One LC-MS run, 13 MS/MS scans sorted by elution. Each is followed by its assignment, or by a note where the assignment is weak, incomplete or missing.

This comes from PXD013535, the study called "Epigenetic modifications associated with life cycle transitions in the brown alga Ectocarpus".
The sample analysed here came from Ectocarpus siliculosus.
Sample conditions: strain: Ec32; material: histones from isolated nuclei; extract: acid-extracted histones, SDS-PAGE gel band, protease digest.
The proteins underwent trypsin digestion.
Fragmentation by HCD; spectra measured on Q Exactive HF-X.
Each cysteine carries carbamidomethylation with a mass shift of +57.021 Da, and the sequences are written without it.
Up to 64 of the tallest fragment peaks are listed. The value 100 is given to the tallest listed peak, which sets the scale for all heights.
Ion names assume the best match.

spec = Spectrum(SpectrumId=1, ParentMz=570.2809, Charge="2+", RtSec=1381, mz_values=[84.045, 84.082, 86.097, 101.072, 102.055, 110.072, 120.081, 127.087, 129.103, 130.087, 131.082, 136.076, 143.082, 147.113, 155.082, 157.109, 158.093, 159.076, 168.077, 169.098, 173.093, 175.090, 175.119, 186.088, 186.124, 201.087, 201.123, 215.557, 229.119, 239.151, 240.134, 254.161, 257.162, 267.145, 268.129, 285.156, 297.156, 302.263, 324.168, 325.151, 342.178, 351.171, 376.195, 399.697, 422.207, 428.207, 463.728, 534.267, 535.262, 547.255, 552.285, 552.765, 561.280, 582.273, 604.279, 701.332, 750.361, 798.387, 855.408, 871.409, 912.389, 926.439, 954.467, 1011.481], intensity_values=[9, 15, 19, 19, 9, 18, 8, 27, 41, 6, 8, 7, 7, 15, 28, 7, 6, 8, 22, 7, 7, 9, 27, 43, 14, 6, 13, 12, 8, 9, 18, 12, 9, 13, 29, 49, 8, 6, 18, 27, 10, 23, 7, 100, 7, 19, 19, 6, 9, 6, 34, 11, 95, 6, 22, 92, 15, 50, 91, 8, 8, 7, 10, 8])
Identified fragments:
m/z 175.119: y1
m/z 376.195: y4
m/z 547.255: y6
m/z 604.279: y7
m/z 701.332: y8
m/z 351.171: y8++
m/z 798.387: y9
m/z 399.697: y9++
m/z 855.408: y10
m/z 428.207: y10++
m/z 186.088: b2
m/z 285.156: b3
m/z 342.178: b4
m/z 157.109: y1-H2O
m/z 168.077: b2-H2O
m/z 267.145: b3-H2O
m/z 268.129: b3-NH3
m/z 324.168: b4-H2O
m/z 325.151: b4-NH3
m/z 422.207: b5-NH3
m/z 101.072: a1
m/z 158.093: a2
m/z 257.162: a3
m/z 561.280: precursor-H2O++
m/z 127.087: int. GP-CO
m/z 155.082: int. GP
m/z 84.045: imm Q-NH3
Possible sequences:
1) QGVGPPGGNSGGR - 0.99
Calculated mass: 1138.5479 Da; Protein match: 5'-3' exoribonuclease (Esi_0561_0009, D7G4F2); Order not shown by the fragments: Q1-G2, G8-N9, S10-G12

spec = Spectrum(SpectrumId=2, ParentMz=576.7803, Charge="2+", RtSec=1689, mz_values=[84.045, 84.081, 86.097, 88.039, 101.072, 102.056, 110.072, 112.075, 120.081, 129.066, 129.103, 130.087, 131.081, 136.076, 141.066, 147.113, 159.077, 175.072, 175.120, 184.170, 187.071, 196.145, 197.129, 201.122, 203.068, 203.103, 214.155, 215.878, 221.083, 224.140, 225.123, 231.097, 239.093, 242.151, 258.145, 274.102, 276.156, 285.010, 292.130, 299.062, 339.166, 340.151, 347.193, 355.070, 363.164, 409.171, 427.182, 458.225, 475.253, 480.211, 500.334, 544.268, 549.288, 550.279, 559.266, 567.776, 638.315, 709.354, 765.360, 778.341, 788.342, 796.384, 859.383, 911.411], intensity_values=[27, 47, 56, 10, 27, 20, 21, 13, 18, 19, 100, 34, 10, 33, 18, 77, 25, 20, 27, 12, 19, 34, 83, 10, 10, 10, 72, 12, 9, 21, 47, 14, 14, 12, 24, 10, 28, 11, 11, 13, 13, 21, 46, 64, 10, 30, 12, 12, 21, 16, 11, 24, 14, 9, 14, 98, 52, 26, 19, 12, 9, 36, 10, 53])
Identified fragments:
m/z 147.113: y1
m/z 276.156: y2
m/z 347.193: y3
m/z 475.253: y4
m/z 638.315: y5
m/z 709.354: y6
m/z 796.384: y7
m/z 911.411: y8
m/z 242.151: b2
m/z 129.103: y1-H2O
m/z 130.087: y1-NH3
m/z 258.145: y2-H2O
m/z 458.225: y4-NH3
m/z 224.140: b2-H2O
m/z 225.123: b2-NH3
m/z 339.166: b3-H2O
m/z 340.151: b3-NH3
m/z 427.182: b4-NH3
m/z 101.072: a1
m/z 214.155: a2
m/z 567.776: precursor-H2O++
m/z 131.081: int. SA-CO
m/z 141.066: int. SA-H2O
m/z 159.077: int. SA
m/z 175.072: int. DS-CO
m/z 203.068: int. DS
m/z 274.102: int. DSA
m/z 292.130: int. YQ
m/z 363.164: int. AYQ
m/z 84.045: imm E-H2O
m/z 84.081: imm K-NH3
m/z 86.097: imm L/I
m/z 88.039: imm D
m/z 102.056: imm E
m/z 136.076: imm Y
Possible sequences:
1) QLDSAYQAEK - 0.99
Calculated mass: 1151.5459 Da; Protein match: Soluble NSF Attachment Protein (SNAP) Receptor (SNARE) (SNR14, D8LE18); Order not shown by the fragments: Q1-L2

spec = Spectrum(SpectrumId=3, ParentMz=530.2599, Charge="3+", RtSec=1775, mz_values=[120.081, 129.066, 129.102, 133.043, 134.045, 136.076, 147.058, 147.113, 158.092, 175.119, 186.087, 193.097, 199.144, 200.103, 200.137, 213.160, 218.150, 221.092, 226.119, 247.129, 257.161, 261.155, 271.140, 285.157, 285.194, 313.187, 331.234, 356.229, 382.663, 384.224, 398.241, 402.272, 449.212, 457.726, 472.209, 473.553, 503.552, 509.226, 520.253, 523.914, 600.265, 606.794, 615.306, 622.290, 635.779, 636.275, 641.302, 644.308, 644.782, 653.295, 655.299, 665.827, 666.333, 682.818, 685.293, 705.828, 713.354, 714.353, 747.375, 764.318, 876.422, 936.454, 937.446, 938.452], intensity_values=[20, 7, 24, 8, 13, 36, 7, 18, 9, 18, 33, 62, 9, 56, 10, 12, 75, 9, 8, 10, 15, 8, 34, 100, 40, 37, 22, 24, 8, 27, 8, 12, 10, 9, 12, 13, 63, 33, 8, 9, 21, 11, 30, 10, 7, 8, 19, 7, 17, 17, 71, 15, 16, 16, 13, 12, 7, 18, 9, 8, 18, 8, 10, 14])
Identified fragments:
m/z 175.119: y1
m/z 472.209: y3
m/z 600.265: y4
m/z 713.354: y5
m/z 520.253: b4
m/z 747.375: b6
m/z 876.422: b7
m/z 158.092: y1-NH3
m/z 133.043: imm C(cam)
m/z 136.076: imm Y
Possible sequences:
1) ARYELNEIQHCR - 0.90
Calculated mass: 1587.7576 Da; Protein match: Light harvesting complex protein (LHCP49, D7G3A4); Order not shown by the fragments: A1-E4, L5-N6, H10-C11

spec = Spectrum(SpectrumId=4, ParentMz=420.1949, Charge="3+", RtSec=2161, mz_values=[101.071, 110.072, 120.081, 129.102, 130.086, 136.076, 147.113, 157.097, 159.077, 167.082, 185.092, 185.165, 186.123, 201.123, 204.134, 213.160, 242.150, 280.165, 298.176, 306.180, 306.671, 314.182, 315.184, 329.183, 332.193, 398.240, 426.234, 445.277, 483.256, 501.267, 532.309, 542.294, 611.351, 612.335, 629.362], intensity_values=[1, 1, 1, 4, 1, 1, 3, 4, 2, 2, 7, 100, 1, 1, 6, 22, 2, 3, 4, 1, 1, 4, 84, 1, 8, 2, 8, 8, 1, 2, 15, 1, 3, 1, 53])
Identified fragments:
m/z 147.113: y1
m/z 129.102: y1-H2O
m/z 130.086: y1-NH3
m/z 159.077: a2
m/z 110.072: imm H
m/z 120.081: imm F
Possible sequences:
1) DALDSHPGFGDK - 0.60

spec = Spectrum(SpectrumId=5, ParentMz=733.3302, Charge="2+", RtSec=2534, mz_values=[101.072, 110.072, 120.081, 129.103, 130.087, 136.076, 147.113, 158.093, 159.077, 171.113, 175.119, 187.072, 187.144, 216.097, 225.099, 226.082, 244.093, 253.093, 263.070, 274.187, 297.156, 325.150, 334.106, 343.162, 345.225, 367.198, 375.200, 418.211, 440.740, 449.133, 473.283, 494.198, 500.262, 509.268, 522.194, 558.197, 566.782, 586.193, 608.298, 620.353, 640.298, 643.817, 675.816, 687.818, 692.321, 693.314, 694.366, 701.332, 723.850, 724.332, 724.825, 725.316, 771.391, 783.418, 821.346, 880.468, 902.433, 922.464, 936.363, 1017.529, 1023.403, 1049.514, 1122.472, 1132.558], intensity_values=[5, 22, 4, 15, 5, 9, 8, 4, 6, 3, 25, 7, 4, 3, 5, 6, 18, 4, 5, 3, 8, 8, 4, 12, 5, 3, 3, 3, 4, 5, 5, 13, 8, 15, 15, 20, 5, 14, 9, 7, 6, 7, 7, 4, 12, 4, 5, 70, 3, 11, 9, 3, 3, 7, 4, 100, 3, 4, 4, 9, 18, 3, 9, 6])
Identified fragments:
m/z 175.119: y1
m/z 274.187: y2
m/z 345.225: y3
m/z 473.283: y4
m/z 620.353: y5
m/z 783.418: y6
m/z 880.468: y7
m/z 440.740: y7++
m/z 1017.529: y8
m/z 509.268: y8++
m/z 1132.558: y9
m/z 566.782: y9++
m/z 640.298: y10++
m/z 675.816: y11++
m/z 187.072: b2
m/z 334.106: b3
m/z 449.133: b4
m/z 586.193: b5
m/z 158.093: y1-NH3
m/z 608.298: y10-CH4SO++
m/z 643.817: y11-CH4SO++
m/z 522.194: b5-CH4SO
m/z 159.077: a2
m/z 558.197: a5
m/z 701.332: precursor-CH4SO++
m/z 724.332: precursor-H2O++
m/z 724.825: precursor-NH3++
m/z 171.113: int. AV
m/z 225.099: int. DH-CO
m/z 253.093: int. DH
m/z 263.070: int. M[Oxidation]D
m/z 101.072: imm Q
m/z 110.072: imm H
m/z 120.081: imm F
m/z 136.076: imm Y
Possible sequences:
1) DAM[Oxidation]DHPYFQAVR - 0.99
Calculated mass: 1464.6456 Da; Protein match: non-specific serine/threonine protein kinase (Esi_0174_0014, D8LGL7); Order not shown by the fragments: none

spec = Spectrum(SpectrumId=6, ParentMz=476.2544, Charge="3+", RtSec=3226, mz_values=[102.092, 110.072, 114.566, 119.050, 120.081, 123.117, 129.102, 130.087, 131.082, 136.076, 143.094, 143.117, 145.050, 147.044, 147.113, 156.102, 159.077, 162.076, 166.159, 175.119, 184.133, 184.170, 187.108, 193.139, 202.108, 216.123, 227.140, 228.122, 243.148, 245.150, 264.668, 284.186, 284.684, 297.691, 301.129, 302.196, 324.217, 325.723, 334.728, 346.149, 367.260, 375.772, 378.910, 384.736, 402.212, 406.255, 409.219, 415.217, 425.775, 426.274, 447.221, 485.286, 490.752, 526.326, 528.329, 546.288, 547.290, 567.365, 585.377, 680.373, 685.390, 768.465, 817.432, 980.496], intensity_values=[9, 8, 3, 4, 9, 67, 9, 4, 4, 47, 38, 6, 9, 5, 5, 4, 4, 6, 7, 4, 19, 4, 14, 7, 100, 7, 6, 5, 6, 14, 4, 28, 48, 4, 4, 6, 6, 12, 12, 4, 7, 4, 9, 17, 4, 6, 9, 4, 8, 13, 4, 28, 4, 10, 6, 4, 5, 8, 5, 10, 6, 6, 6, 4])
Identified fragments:
m/z 175.119: y1
m/z 680.373: y6
m/z 817.432: y7
m/z 409.219: y7++
m/z 980.496: y8
m/z 490.752: y8++
m/z 547.290: y9++
m/z 110.072: imm H
m/z 120.081: imm F
m/z 136.076: imm Y
Possible sequences:
1) YGIIYHSTFIGR - 0.90
Calculated mass: 1425.7405 Da; Protein match: Nucleolar protein 56 (Esi_0102_0080, D7FGY0); Order not shown by the fragments: Y1-I3, S7-G11

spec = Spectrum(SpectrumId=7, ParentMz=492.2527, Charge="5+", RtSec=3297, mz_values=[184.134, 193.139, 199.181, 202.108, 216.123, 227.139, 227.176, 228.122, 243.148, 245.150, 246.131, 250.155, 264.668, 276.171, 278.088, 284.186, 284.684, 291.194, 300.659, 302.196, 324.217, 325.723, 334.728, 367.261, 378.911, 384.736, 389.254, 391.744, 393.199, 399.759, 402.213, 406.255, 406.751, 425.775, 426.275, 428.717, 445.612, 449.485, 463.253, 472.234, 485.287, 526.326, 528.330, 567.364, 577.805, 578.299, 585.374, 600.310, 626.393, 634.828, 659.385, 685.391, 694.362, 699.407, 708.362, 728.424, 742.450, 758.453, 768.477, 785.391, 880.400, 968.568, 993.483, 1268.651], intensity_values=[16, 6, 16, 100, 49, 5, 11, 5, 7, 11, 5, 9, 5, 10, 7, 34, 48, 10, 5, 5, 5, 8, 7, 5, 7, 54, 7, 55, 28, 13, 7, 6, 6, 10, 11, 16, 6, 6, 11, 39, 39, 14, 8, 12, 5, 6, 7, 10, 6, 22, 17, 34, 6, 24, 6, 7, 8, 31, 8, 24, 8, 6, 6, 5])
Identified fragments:
m/z 463.253: y5
m/z 600.310: y6
m/z 300.659: y6++
m/z 785.391: y9
m/z 393.199: y9++
m/z 428.717: y10++
m/z 472.234: y11++
m/z 276.171: b2
m/z 389.254: b3
m/z 577.805: b10++
m/z 1268.651: b11
m/z 634.828: b11++
m/z 708.362: b12++
Possible sequences:
1) FKLPEHLTMGNFVSAGGAHASGTK - 0.90
Calculated mass: 2456.2271 Da; Protein match: Glycolate Oxidase (GOX, D8LDI6); Order not shown by the fragments: F1-K2, P4-G10, G16-A18, A20-K24

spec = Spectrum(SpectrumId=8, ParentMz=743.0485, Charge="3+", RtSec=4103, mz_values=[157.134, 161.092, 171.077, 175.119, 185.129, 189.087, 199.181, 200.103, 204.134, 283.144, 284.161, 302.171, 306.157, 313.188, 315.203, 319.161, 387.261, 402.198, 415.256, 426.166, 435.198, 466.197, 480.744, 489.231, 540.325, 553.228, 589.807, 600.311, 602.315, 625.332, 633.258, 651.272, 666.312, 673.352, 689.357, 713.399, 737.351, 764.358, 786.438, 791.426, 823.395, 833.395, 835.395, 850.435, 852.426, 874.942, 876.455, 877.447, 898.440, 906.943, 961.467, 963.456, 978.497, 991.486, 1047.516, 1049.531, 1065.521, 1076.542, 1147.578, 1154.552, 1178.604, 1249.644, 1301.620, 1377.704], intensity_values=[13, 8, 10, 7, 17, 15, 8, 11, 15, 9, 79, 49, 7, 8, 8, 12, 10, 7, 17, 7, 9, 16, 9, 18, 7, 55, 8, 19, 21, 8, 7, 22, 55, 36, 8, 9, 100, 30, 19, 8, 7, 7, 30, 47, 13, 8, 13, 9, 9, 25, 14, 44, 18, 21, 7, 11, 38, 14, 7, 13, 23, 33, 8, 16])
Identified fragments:
m/z 204.134: y2
m/z 319.161: y3
m/z 466.197: y4
m/z 553.228: y5
m/z 666.312: y6
m/z 737.351: y7
m/z 850.435: y8
m/z 978.497: y9
m/z 1049.531: y10
m/z 906.943: y17++
m/z 189.087: b2
m/z 302.171: b3
m/z 415.256: b4
m/z 1065.521: b10
m/z 1178.604: b11
m/z 589.807: b11++
m/z 1249.644: b12
m/z 1377.704: b13
m/z 689.357: b13++
m/z 402.198: y4-CH4SO
m/z 489.231: y5-CH4SO
m/z 602.315: y6-CH4SO
m/z 673.352: y7-CH4SO
m/z 786.438: y8-CH4SO
m/z 961.467: y9-NH3
m/z 480.744: y9-H2O++
m/z 874.942: y17-CH4SO++
m/z 898.440: y17-NH3++
m/z 171.077: b2-H2O
m/z 284.161: b3-H2O
m/z 1047.516: b10-H2O
m/z 161.092: a2
m/z 387.261: a4
m/z 200.103: int. AQ
m/z 306.157: int. PAH
m/z 313.188: int. LAQ
m/z 435.198: int. PAHE
m/z 651.272: int. PAHESE
Possible sequences:
1) STLIPAHESELAQLALSM[Oxidation]DGK - 0.99
Calculated mass: 2226.1202 Da; Protein match: WD repeat domain phosphoinositide-interacting protein 3 (Esi_0515_0001, D7G3N5); Order not shown by the fragments: S1-T2, P5-E10, G20-K21
Probable second peptide in the scan: LAFYDYIGNNPAK, charge 2, m/z 743.37; its peaks: b2 185.129, y3 315.203, y6 600.311, y7 713.399, y8 876.455, y9 991.486, y10 1154.552, y11 1301.620

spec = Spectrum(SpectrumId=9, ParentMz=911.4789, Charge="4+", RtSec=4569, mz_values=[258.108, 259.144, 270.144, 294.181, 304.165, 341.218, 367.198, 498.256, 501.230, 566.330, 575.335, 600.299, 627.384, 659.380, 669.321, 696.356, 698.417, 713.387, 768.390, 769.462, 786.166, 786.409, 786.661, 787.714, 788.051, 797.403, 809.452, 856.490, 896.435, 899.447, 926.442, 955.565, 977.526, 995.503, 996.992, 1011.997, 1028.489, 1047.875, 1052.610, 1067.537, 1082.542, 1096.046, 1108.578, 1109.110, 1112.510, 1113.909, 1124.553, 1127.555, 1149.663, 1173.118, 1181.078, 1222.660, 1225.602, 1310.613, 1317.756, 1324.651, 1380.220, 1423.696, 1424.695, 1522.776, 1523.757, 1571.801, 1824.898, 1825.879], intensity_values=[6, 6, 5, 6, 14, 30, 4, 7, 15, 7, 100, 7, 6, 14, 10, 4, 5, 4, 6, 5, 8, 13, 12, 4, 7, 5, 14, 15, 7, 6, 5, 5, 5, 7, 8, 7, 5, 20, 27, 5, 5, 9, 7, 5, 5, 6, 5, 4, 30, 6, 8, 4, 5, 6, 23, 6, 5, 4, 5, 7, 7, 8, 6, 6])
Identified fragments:
m/z 341.218: y3
m/z 627.384: y6
m/z 698.417: y7
m/z 769.462: y8
m/z 856.490: y9
m/z 955.565: y10
m/z 1052.610: y11
m/z 1149.663: y12
m/z 575.335: y12++
m/z 1317.756: y14
m/z 659.380: y14++
m/z 1108.578: y23++
m/z 1173.118: y24++
m/z 1222.660: y25++
m/z 1380.220: y28++
m/z 1522.776: y31++
m/z 1047.875: y32+++
m/z 1113.909: y34+++
m/z 304.165: b3
m/z 977.526: b19++
m/z 566.330: y12-H2O++
m/z 270.144: int. TPA
m/z 294.181: int. PPV
m/z 367.198: int. PTPA
m/z 498.256: int. PATLD
Possible sequences:
1) GFVPTPATLDAEVEGEIVKEDGAPAPPVSAASAKPPK - 0.90
Calculated mass: 3641.8829 Da; Protein match: Alb3 homolog, thylakoidal inner membrane insertase (Alb3, D8LUC7); Order not shown by the fragments: G1-V3, P4-T5, A7-L9, D10-E12, G15-K19, E20-A23, P24-A25, S32-K34, P35-K37

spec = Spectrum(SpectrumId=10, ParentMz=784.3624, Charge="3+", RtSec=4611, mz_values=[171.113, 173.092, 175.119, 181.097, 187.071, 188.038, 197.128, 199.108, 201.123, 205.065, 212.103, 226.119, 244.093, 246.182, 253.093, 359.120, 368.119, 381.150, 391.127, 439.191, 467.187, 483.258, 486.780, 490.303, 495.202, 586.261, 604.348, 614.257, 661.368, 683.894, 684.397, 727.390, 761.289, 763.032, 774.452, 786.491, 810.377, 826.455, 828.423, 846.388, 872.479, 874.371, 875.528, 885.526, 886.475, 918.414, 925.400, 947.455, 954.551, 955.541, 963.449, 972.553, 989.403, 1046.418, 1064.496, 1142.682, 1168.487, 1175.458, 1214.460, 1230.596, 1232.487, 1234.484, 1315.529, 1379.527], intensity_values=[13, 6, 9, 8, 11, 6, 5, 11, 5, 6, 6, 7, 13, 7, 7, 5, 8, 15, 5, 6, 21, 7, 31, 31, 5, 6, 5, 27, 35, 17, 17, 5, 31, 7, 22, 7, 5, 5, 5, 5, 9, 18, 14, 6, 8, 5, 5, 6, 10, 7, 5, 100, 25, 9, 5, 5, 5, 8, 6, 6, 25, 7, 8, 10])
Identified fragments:
m/z 246.182: y2
m/z 197.128: y3++
m/z 490.303: y4
m/z 604.348: y5
m/z 661.368: y6
m/z 774.452: y7
m/z 972.553: y9
m/z 486.780: y9++
m/z 253.093: b2
m/z 368.119: b3
m/z 467.187: b4
m/z 614.257: b5
m/z 761.289: b6
m/z 381.150: b6++
m/z 874.371: b7
m/z 989.403: b8
m/z 495.202: b8++
m/z 1046.418: b9
m/z 1175.458: b10
m/z 1232.487: b11
m/z 1379.527: b12
m/z 954.551: y9-H2O
m/z 810.377: b7-CH4SO
m/z 925.400: b8-CH4SO
m/z 1168.487: b11-CH4SO
m/z 1315.529: b12-CH4SO
m/z 439.191: a4
m/z 586.261: a5
m/z 763.032: precursor-CH4SO+++
m/z 171.113: int. IG
m/z 181.097: int. PT-H2O
m/z 187.071: int. GE
m/z 199.108: int. PT
m/z 205.065: int. GM[Oxidation]
m/z 212.103: int. NP
m/z 244.093: int. GEG
m/z 359.120: int. DGEG
m/z 391.127: int. GEGM[Oxidation]
m/z 483.258: int. PTIGN
Possible sequences:
1) HDDVFM[Oxidation]LDGEGM[Oxidation]PTIGNPFVK - 0.99
Calculated mass: 2350.0610 Da; Protein match: Heat shock protein 40 (Hsp, D7FQK4); Order not shown by the fragments: H1-D2, P13-T14, V20-K21

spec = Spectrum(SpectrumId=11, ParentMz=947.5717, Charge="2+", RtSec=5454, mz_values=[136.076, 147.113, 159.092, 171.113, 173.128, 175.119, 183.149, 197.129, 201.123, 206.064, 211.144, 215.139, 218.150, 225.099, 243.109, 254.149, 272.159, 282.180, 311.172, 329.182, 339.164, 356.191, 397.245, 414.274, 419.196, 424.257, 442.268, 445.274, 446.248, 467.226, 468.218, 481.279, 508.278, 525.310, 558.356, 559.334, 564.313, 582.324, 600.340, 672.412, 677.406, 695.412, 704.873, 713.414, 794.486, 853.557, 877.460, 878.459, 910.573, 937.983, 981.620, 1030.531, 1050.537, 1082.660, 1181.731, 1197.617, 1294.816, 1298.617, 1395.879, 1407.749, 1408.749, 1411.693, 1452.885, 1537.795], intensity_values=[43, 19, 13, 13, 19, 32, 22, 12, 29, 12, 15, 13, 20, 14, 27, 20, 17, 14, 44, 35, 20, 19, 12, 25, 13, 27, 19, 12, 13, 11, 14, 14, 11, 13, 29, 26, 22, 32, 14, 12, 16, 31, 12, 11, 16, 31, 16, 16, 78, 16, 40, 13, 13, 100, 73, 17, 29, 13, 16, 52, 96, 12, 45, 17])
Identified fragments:
m/z 147.113: y1
m/z 218.150: y2
m/z 445.274: y4
m/z 558.356: y5
m/z 853.557: y8
m/z 910.573: y9
m/z 981.620: y10
m/z 1082.660: y11
m/z 1181.731: y12
m/z 1294.816: y13
m/z 1395.879: y14
m/z 1452.885: y15
m/z 201.123: b2
m/z 272.159: b3
m/z 329.182: b4
m/z 442.268: b5
m/z 600.340: b7
m/z 713.414: b8
m/z 254.149: b3-H2O
m/z 311.172: b4-H2O
m/z 424.257: b5-H2O
m/z 481.279: b6-H2O
m/z 582.324: b7-H2O
m/z 695.412: b8-H2O
m/z 794.486: b9-H2O
m/z 173.128: a2
m/z 414.274: a5
m/z 171.113: int. GL
m/z 197.129: int. PV
m/z 215.139: int. TL
Possible sequences:
1) SLAGLGTLVTAGPVVLQVAK - 0.99
Calculated mass: 1893.1299 Da; Protein match: Phospholipase A-2-activating protein (Esi_0088_0027, D7G8A6); Order not shown by the fragments: S1-L2, P13-V15, Q17-V18

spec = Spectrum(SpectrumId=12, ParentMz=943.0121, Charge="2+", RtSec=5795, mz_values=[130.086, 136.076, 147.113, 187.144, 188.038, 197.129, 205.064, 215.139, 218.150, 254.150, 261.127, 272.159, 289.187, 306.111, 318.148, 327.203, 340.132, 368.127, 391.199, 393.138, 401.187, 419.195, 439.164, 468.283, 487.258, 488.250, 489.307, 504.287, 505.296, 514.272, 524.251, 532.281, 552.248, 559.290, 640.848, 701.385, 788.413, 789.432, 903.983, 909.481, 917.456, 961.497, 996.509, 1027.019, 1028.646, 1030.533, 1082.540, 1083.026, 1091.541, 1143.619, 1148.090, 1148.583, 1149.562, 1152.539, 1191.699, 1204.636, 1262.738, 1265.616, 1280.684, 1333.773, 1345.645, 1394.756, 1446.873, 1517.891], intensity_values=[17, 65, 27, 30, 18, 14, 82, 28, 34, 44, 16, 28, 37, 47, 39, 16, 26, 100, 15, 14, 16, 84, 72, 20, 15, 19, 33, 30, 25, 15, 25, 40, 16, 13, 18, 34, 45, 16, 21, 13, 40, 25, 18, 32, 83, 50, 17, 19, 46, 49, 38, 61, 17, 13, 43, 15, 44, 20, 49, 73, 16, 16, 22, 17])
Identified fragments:
m/z 147.113: y1
m/z 505.296: y5
m/z 1191.699: y11
m/z 1262.738: y12
m/z 1333.773: y13
m/z 1517.891: y15
m/z 205.064: b2
m/z 368.127: b3
m/z 439.164: b4
m/z 552.248: b5
m/z 130.086: y1-NH3
m/z 488.250: b5-CH4SO
m/z 559.290: b6-CH4SO
m/z 340.132: a3
m/z 524.251: a5
m/z 327.203: int. AIAA
m/z 136.076: imm Y
Possible sequences:
1) M[Oxidation]GYAIAAYPLSLLSASIK - 0.99
Calculated mass: 1884.0067 Da; Protein match: Carboxyvinyl-carboxyphosphonate phosphorylmutase (Esi_0003_0046, D7FVV1); Order not shown by the fragments: M1-G2, Y8-L13, S14-I17
Probable second peptide in the scan: ITGM[Oxidation]LLEMDNGELLHLLESPDSLAAK, charge 3, m/z 942.81; its peaks: b2 215.139, y2 218.150, b3 272.159, y3 289.187, b4 419.195, b5 532.281, y7 701.385, y8 788.413, y9 917.456, y11 1143.619, y12 1280.684

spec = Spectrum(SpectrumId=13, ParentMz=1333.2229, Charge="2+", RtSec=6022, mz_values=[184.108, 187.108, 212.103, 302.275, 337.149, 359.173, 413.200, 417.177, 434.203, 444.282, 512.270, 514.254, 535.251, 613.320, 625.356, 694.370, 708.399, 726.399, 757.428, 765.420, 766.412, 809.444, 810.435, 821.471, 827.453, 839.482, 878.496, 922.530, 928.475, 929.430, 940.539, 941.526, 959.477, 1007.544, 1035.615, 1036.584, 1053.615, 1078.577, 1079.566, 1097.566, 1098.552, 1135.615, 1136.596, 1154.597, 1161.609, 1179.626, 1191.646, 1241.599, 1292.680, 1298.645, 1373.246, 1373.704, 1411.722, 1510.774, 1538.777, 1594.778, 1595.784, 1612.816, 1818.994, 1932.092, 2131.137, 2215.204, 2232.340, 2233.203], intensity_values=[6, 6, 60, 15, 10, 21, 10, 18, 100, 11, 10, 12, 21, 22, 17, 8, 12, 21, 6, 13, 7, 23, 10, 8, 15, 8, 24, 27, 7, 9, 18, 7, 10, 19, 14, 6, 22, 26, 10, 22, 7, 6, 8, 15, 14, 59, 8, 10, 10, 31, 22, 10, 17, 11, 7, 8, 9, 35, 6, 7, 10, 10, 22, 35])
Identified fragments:
m/z 337.149: y3
m/z 434.203: y4
m/z 535.251: y5
m/z 1612.816: y15
m/z 514.254: b5
m/z 613.320: b6
m/z 726.399: b7
m/z 827.453: b8
m/z 940.539: b9
m/z 1053.615: b10
m/z 417.177: y4-NH3
m/z 1595.784: y15-NH3
m/z 708.399: b7-H2O
m/z 809.444: b8-H2O
m/z 922.530: b9-H2O
m/z 1035.615: b10-H2O
m/z 2215.204: b21-NH3
m/z 359.173: int. PNF
m/z 413.200: int. PLSD
m/z 512.270: int. PLSDV
m/z 625.356: int. PLSDVI
Possible sequences:
1) TPLSDVITILPPKEEIALEATPNFG - 0.90
Calculated mass: 2664.4262 Da; Protein match: 40S ribosomal protein S3 (Esi_0073_0071, D7G6B0); Order not shown by the fragments: T1-D5, P11-A20, N23-G25